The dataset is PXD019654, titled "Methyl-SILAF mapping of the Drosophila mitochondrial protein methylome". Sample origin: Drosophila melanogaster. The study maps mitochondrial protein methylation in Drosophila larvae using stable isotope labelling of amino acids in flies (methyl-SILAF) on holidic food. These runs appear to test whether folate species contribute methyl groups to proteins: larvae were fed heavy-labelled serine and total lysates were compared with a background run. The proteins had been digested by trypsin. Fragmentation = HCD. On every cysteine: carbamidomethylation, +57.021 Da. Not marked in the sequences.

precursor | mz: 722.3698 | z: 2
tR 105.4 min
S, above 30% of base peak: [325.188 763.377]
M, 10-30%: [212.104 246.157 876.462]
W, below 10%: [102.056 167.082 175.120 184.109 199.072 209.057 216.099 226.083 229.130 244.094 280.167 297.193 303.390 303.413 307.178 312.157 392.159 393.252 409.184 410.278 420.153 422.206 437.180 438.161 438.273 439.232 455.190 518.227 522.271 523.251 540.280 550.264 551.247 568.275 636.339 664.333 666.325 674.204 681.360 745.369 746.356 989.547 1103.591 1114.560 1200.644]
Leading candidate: ENPNLIPSAFDAR
Reliability: 0.99
Modified residues: none
Chemical formula: C63H98N18O21
Monoisotopic mass: 1442.7154 Da
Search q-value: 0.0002
Species: Drosophila melanogaster
Order taken from the database: E1-N2, S8-D11
Fragment assignments:
a1 102.056
y1 175.120
int NP-CO 184.109
int NP 212.104
a2 216.099
b2-H2O 226.083
y2-NH3 229.130
b2 244.094
y2 246.157
int PNL 325.188
b4-H2O 437.180
b4-NH3 438.161
int PNLI 438.273
int NPNL 439.232
b4 455.190
int PSAFD 518.227
a5 540.280
b5-H2O 550.264
b5-NH3 551.247
b5 568.275
b6-NH3 664.333
y6 666.325
b6 681.360
y7-H2O 745.369
y7-NH3 746.356
y7 763.377
y8 876.462
y9 989.547
y10 1103.591
y11 1200.644